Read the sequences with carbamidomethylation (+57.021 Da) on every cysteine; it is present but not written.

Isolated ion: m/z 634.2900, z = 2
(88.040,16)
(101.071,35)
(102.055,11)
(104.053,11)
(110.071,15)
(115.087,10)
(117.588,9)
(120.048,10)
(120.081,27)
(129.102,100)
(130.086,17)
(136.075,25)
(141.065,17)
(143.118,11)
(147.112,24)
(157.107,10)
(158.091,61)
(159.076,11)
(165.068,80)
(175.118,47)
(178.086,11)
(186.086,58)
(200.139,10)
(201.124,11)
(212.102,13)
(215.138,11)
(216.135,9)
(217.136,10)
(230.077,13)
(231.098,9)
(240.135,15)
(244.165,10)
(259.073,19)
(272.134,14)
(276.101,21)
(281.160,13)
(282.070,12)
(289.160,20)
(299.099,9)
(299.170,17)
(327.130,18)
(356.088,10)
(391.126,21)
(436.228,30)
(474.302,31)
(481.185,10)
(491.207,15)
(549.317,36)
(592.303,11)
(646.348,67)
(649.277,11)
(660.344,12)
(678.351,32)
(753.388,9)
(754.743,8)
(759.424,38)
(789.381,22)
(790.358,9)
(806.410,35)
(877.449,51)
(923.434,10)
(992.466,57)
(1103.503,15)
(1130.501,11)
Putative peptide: M[Oxidation]QDAQELFNR - 99%
Mods: oxidation on M1
Molecular formula: C52H82N16O19S
Precursor error: -0.7 ppm
Share of listed intensity explained: 45%
Cleavages seen: 8 of 9
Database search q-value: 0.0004
Source protein: Uncharacterized protein (NITMOv2_4861, A0A0K2GK44)
Neutral mass: 1266.565 Da
Peak annotations: 88.040 immonium D; 101.071 immonium Q; 102.055 immonium E; 104.053 immonium M; 120.048 a_1; 120.081 immonium F; 157.107 y_1-H2O; 158.091 y_1-NH3; 175.118 y_1; 212.102 b_2-CH4SO; 259.073 b_2-NH3; 272.134 y_2-NH3; 276.101 b_2; 289.160 y_2; 327.130 b_3-CH4SO; 391.126 b_3; 436.228 y_3; 549.317 y_4; 660.344 y_5-H2O; 678.351 y_5; 789.381 y_6-NH3; 806.410 y_6; 877.449 y_7; 992.466 y_8; 1103.503 y_9-NH3

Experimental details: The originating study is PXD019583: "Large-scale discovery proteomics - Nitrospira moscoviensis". The sample originates from Nitrospira moscoviensis. Sample conditions: run type: fraction series; strain: M-1; genome: NZ_CP011801.1; material: cells; medium: NOB mineral salts medium with nitrite; setting: membrane bioreactor, steady state; extract: soluble protein fraction, high pH reversed-phase fractionated; fraction: high pH fraction 3. Protein cleavage by trypsin. For these measurements the instrument was Q Exactive.